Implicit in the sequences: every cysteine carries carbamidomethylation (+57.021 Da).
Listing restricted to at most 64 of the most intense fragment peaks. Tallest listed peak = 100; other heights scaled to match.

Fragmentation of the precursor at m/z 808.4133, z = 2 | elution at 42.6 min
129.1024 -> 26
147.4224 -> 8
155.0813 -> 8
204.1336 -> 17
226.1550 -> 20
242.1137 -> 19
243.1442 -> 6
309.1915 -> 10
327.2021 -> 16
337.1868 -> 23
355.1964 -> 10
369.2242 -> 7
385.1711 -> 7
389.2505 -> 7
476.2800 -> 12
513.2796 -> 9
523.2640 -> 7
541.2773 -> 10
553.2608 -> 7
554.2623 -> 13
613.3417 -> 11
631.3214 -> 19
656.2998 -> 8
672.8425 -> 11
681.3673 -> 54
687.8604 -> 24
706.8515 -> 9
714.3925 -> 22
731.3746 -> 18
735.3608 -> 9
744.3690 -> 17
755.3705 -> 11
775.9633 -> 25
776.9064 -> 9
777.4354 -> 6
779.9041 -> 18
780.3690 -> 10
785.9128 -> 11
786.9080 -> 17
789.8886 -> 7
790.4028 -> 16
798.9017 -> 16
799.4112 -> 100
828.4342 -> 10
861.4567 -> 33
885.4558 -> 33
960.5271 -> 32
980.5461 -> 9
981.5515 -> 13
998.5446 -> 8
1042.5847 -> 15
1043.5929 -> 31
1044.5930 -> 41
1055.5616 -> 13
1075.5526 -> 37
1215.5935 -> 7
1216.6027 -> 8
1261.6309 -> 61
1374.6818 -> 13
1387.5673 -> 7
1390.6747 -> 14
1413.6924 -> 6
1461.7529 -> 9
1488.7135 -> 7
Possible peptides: {"GPSIWDVFTHSGKGK": "99%"}
Mods: none
Molecular formula: C74H110N20O21
Error: -2.1 ppm
Explained intensity: 54%
Neutral mass: 1614.812 Da
Ion assignments:
129.1024 -> 26 = y1-H2O
147.4224 -> 8 = unknown
155.0813 -> 8 = b2
204.1336 -> 17 = y2
226.1550 -> 20 = unknown
242.1137 -> 19 = b3
243.1442 -> 6 = internal GKG
309.1915 -> 10 = unknown
327.2021 -> 16 = a4
337.1868 -> 23 = b4-H2O
355.1964 -> 10 = b4
369.2242 -> 7 = unknown
385.1711 -> 7 = unknown
389.2505 -> 7 = y4
476.2800 -> 12 = y5
513.2796 -> 9 = a5
523.2640 -> 7 = b5-H2O
541.2773 -> 10 = b5
553.2608 -> 7 = unknown
554.2623 -> 13 = unknown
613.3417 -> 11 = y6
631.3214 -> 19 = y11^2+
656.2998 -> 8 = b6
672.8425 -> 11 = unknown
681.3673 -> 54 = unknown
687.8604 -> 24 = y12^2+
706.8515 -> 9 = b13^2+
714.3925 -> 22 = y7
731.3746 -> 18 = y13^2+
735.3608 -> 9 = b14^2+
744.3690 -> 17 = unknown
755.3705 -> 11 = b7
775.9633 -> 25 = unknown
776.9064 -> 9 = unknown
777.4354 -> 6 = unknown
779.9041 -> 18 = y14^2+
780.3690 -> 10 = unknown
785.9128 -> 11 = unknown
786.9080 -> 17 = unknown
789.8886 -> 7 = unknown
790.4028 -> 16 = unknown
798.9017 -> 16 = unknown
799.4112 -> 100 = precursor-H2O^2+
828.4342 -> 10 = unknown
861.4567 -> 33 = y8
885.4558 -> 33 = unknown
960.5271 -> 32 = y9
980.5461 -> 9 = unknown
981.5515 -> 13 = unknown
998.5446 -> 8 = unknown
1042.5847 -> 15 = unknown
1043.5929 -> 31 = unknown
1044.5930 -> 41 = unknown
1055.5616 -> 13 = unknown
1075.5526 -> 37 = y10
1215.5935 -> 7 = unknown
1216.6027 -> 8 = unknown
1261.6309 -> 61 = y11
1374.6818 -> 13 = unknown
1387.5673 -> 7 = unknown
1390.6747 -> 14 = unknown
1413.6924 -> 6 = unknown
1461.7529 -> 9 = y13
1488.7135 -> 7 = unknown

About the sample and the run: Experimental condition: run type: standard. Fragmented by HCD. No biological sample was used; the peptides were synthesised.